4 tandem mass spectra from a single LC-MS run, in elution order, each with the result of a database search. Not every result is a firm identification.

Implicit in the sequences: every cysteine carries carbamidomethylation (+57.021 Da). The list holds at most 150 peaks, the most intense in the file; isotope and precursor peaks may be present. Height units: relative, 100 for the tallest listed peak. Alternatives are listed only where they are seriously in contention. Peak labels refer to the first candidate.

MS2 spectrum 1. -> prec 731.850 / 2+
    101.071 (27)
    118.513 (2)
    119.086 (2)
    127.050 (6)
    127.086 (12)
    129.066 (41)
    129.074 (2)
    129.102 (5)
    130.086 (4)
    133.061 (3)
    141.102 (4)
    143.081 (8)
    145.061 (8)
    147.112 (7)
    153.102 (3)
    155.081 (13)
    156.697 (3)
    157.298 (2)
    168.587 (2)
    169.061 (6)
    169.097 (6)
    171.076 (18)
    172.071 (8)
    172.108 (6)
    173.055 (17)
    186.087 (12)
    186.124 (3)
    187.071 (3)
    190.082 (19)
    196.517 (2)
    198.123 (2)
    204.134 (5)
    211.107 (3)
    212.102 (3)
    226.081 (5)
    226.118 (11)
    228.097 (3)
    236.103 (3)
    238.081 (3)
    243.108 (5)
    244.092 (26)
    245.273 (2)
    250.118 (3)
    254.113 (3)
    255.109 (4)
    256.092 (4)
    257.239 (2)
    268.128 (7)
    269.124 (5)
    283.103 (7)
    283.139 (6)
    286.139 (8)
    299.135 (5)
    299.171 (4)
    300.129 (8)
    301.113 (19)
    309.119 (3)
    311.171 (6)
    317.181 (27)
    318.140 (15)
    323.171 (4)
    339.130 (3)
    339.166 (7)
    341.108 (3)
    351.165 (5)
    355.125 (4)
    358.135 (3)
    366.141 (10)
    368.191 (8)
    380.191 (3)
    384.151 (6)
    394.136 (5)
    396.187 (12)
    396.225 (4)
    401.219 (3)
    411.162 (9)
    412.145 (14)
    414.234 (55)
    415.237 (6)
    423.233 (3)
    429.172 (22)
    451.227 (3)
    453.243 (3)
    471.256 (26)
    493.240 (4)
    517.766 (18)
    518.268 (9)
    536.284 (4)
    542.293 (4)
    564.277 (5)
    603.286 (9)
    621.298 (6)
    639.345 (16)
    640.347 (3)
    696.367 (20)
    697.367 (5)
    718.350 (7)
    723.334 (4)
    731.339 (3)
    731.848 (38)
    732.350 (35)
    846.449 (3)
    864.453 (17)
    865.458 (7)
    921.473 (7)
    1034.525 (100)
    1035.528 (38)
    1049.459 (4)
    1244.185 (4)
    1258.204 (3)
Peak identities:
ion	m/z
y1+ +K	147.112
y2+ +G	204.134
y3+ +P(+15.99)	317.181
y4+ +P	414.234
y5+ +G	471.256
y6+ +A	542.293
y7+ +P	639.345
y8+ +G	696.367
y10+ +PA	864.453
y11+ +G	921.473
y12+ +P(+15.99)	1034.525
y12++	517.766
b2+ +GA	129.066
b3+ +D	244.092
b4+ +G	301.113
b5+ +Q	429.172
b13+	1049.459
y1-H2O+	129.102
y1-NH3+	130.086
y2-H2O+	186.124
y3-H2O+	299.171
y4-H2O+	396.225
b3-H2O+	226.081
b4-H2O+	283.103
b5-H2O+	411.162
b5-NH3+	412.145
a2+	101.071
precursor-NH3++	723.334
precursor++	731.848
int. GP-CO	127.086
int. PA-CO	141.102
int. P(+15.99)G-CO	143.081
int. DG-CO	145.061
int. GP	155.081
int. PA	169.097
int. P(+15.99)G	171.076
int. DG	173.055
int. GQ	186.087
int. AD	187.071
int. PP(+15.99)	211.107
int. GPA	226.118
int. P(+15.99)GP	268.128
int. GPAG	283.139
int. GQP(+15.99)	299.135
int. PAGP	323.171
int. P(+15.99)GPA	339.166
int. QP(+15.99)GP	396.187
int. PAGPAG	451.227
int. P(+15.99)GPAGP	493.240
y4+ isotope	415.237
y12++ isotope	518.268
y7+ isotope	640.347
y8+ isotope	697.367
precursor++ isotope	732.350
y10+ isotope	865.458
y12+ isotope	1035.528
Ranking:
1) GADGQP(+15.99)GPAGPAGPP(+15.99)GK, probability 75%

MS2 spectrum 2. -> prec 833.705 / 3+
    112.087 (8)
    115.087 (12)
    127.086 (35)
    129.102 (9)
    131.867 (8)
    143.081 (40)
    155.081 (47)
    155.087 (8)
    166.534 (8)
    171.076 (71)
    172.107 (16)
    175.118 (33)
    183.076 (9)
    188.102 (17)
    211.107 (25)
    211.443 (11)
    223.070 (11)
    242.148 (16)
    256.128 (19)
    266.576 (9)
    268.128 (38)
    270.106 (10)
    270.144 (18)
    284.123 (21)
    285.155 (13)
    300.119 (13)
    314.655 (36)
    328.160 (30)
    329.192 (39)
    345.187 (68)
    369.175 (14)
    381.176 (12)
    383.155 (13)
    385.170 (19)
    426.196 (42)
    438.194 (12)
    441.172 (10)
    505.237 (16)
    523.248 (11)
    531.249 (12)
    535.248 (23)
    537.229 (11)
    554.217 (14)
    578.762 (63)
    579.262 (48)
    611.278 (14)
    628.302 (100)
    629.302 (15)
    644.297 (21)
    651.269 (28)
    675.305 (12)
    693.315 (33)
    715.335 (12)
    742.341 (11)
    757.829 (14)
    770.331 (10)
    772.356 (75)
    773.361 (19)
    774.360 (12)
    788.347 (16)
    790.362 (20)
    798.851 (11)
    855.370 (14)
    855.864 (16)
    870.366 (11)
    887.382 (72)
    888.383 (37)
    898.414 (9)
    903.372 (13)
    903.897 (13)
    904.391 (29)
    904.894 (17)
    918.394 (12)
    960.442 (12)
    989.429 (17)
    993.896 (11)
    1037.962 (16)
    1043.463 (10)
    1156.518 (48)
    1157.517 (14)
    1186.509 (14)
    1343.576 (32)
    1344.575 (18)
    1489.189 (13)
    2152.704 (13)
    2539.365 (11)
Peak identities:
ion	m/z
y1+ +R	175.118
y3+ +P(+15.99)G	345.187
y5+ +GE	531.249
y6+ +P	628.302
y6++	314.655
y7+ +S	715.335
y8+ +G	772.356
y9+ +D	887.382
y11+ +GV	1043.463
y12+ +P(+15.99)	1156.518
y12++	578.762
y16++	770.331
y17++ +G	798.851
y18++ +P(+15.99)	855.370
y19++ +P	903.897
b3+ +TGP	256.128
b4+ +P(+15.99)	369.175
b5+ +G	426.196
b6+ +P	523.248
b8+ +P(+15.99)G	693.315
b9+ +P	790.362
b11+ +P(+15.99)G	960.442
b15+	1343.576
y3-NH3+	328.160
y6-NH3+	611.278
b6-H2O+	505.237
b8-H2O+	675.305
int. GP-CO	127.086
int. P(+15.99)G-CO	143.081
int. GP	155.081
int. P(+15.99)G	171.076
int. PP(+15.99)	211.107
int. GPP(+15.99)	268.128
int. GPD	270.106
int. P(+15.99)GV	270.144
int. PGE	284.123
int. GEP(+15.99)	300.119
int. P(+15.99)GPP(+15.99)	381.176
int. P(+15.99)GPD	383.155
int. P(+15.99)GVD	385.170
int. P(+15.99)GPP(+15.99)G	438.194
int. PP(+15.99)GPP(+15.99)G	535.248
int. PP(+15.99)GPDG	537.229
int. P(+15.99)GPDGN	554.217
imm R-NH3	112.087
y12++ isotope	579.262
y6+ isotope	629.302
y8+ isotope	773.361
y8+ 2nd isotope	774.360
y18++ isotope	855.864
y9+ isotope	888.383
y12+ isotope	1157.517
b15+ isotope	1344.575
Ranking:
1) TGPP(+15.99)GPP(+15.99)GPP(+15.99)GPDGNP(+15.99)GVDGSPGEP(+15.99)GR, probability 70%

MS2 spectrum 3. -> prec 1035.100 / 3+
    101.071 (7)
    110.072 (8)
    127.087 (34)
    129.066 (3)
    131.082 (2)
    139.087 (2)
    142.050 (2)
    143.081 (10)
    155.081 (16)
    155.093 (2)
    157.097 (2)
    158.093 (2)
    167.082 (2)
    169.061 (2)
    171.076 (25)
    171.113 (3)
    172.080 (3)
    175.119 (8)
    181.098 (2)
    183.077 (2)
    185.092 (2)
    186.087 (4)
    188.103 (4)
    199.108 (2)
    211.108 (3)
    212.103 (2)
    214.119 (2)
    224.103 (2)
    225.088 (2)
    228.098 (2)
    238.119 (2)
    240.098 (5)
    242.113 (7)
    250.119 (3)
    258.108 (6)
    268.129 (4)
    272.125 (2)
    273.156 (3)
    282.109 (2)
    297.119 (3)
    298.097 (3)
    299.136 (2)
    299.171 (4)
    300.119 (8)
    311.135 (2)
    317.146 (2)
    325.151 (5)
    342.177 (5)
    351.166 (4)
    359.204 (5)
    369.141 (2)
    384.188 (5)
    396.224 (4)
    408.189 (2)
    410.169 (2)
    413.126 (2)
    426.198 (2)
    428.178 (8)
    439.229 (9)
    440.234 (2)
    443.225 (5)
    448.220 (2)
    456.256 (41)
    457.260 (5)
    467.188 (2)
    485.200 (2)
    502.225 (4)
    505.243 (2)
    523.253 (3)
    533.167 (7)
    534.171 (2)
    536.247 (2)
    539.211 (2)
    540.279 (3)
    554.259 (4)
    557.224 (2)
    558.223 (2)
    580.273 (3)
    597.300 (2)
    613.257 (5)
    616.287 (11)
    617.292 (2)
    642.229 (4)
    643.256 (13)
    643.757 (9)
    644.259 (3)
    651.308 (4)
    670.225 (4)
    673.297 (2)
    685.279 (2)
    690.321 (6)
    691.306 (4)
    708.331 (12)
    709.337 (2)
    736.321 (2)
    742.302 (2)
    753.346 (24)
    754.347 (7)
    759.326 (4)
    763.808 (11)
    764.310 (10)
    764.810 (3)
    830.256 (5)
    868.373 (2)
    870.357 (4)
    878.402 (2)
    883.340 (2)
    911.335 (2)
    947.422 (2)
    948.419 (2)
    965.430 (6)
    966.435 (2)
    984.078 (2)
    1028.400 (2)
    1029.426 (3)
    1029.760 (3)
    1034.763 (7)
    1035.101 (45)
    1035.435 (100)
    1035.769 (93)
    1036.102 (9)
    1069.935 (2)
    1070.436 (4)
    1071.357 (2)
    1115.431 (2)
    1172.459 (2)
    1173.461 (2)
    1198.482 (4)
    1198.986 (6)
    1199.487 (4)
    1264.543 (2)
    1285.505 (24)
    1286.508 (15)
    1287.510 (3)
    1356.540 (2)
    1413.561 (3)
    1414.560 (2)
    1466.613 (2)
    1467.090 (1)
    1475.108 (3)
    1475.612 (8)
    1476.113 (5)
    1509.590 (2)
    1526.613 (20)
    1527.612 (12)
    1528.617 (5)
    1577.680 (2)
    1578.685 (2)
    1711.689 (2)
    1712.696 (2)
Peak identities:
ion	m/z
y1+ +R	175.119
y3+ +P(+15.99)A	359.204
y4+ +P	456.256
y5+ +C	616.287
y6+ +H	753.346
y7+ +D	868.373
y8+ +C	1028.400
y9+ +S	1115.431
y10+ +G	1172.459
y11+ +P(+15.99)	1285.505
y11++	643.256
y12+ +A	1356.540
y13+ +G	1413.561
y14+ +P(+15.99)	1526.613
y14++	763.808
y16+ +GQ	1711.689
y20++	1069.935
y23++ +P(+15.99)GS	1198.482
y29++	1475.108
b2+ +GP	155.081
b3+ +P(+15.99)	268.129
b4+ +G	325.151
b6+ +PT	523.253
b7+ +G	580.273
b8+ +Q	708.331
b10+ +P(+15.99)G	878.402
b11+ +S	965.430
b14+ +P(+15.99)GE	1264.543
b17+ +QGQ	1577.680
y1-NH3+	158.093
y3-NH3+	342.177
y4-NH3+	439.229
y6-NH3+	736.321
y14-NH3+	1509.590
b3-H2O+	250.119
b6-H2O+	505.243
b8-H2O+	690.321
b8-NH3+	691.306
b11-H2O+	947.422
a2+	127.087
precursor-NH3+++	1029.426
precursor+++	1035.101
int. GA	129.066
int. P(+15.99)G-CO	143.081
int. AP(+15.99)-CO	157.097
int. P(+15.99)G	171.076
int. PT-CO	171.113
int. PT-H2O	181.098
int. AP(+15.99)	185.092
int. GQ	186.087
int. PT	199.108
int. PP(+15.99)	211.108
int. QP(+15.99)-CO	214.119
int. EQ-H2O	240.098
int. QP(+15.99)	242.113
int. EQ	258.108
int. P(+15.99)GE-H2O	282.109
int. HC	298.097
int. GQP(+15.99)	299.136
int. P(+15.99)GE	300.119
int. PTGQ	384.188
int. CDH	413.126
int. P(+15.99)GPTG	426.198
int. P(+15.99)GEQ	428.178
int. P(+15.99)GEQG	485.200
int. P(+15.99)GSCD	533.167
int. P(+15.99)GPTGQ	554.259
int. P(+15.99)GSP(+15.99)GE	557.224
int. P(+15.99)GEQGQ	613.257
int. P(+15.99)GSCDH	670.225
imm Q	101.071
imm H	110.072
int. P(+15.99)G isotope	172.080
y4-NH3+ isotope	440.234
y4+ isotope	457.260
int. P(+15.99)GSCD isotope	534.171
y5+ isotope	617.292
y11++ isotope	643.757
y11++ 2nd isotope	644.259
b8+ isotope	709.337
y6+ isotope	754.347
y14++ isotope	764.310
y14++ 2nd isotope	764.810
b11-H2O+ isotope	948.419
b11+ isotope	966.435
precursor-NH3+++ isotope	1029.760
precursor+++ isotope	1035.435
precursor+++ 2nd isotope	1035.769
precursor+++ 3rd isotope	1036.102
y20++ isotope	1070.436
y10+ isotope	1173.461
y23++ isotope	1198.986
y23++ 2nd isotope	1199.487
y11+ isotope	1286.508
y11+ 2nd isotope	1287.510
y13+ isotope	1414.560
y29++ isotope	1475.612
y29++ 2nd isotope	1476.113
y14+ isotope	1527.612
y14+ 2nd isotope	1528.617
b17+ isotope	1578.685
y16+ isotope	1712.696
Ranking:
1) GPP(+15.99)GPTGQP(+15.99)GSP(+15.99)GEQGQP(+15.99)GAP(+15.99)GSCDHCPP(+15.99)AR, probability 75%

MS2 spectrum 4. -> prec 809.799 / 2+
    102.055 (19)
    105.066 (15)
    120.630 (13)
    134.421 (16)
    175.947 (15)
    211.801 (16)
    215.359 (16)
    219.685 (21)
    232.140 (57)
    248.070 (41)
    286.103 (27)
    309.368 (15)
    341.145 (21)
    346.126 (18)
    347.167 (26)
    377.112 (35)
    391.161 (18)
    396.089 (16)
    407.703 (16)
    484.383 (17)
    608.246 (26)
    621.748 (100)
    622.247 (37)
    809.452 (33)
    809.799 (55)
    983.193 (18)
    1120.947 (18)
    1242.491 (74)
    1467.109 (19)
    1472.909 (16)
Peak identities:
ion	m/z
y2+ +GR	232.140
y3+ +N(+0.98)	347.167
y5+ +CT	608.246
y10+	1242.491
y10++	621.748
b2+ +SC	248.070
b3+ +E	377.112
precursor++	809.799
int. EPN	341.145
int. NEF	391.161
imm E	102.055
y10++ isotope	622.247
Ranking:
1) SCEPNEFM(+15.99)CTN(+0.98)GR, probability 50%
2) SCEP(+15.99)NEFMCTN(+0.98)GR, probability 30%
Same sequence; the site is what is uncertain.

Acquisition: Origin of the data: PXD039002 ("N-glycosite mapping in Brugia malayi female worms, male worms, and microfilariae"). Taxon: Brugia malayi. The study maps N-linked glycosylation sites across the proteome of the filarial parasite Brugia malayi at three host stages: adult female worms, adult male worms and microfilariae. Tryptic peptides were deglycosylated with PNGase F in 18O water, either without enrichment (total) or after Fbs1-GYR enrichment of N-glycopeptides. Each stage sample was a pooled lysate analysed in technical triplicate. Recorded for this sample: material: whole worms; time: adult male; treatment: PNGase F deglycosylation in 18O water; extract: total tryptic peptides (no enrichment). The enzyme used for digestion was trypsin. Recorded on Q Exactive.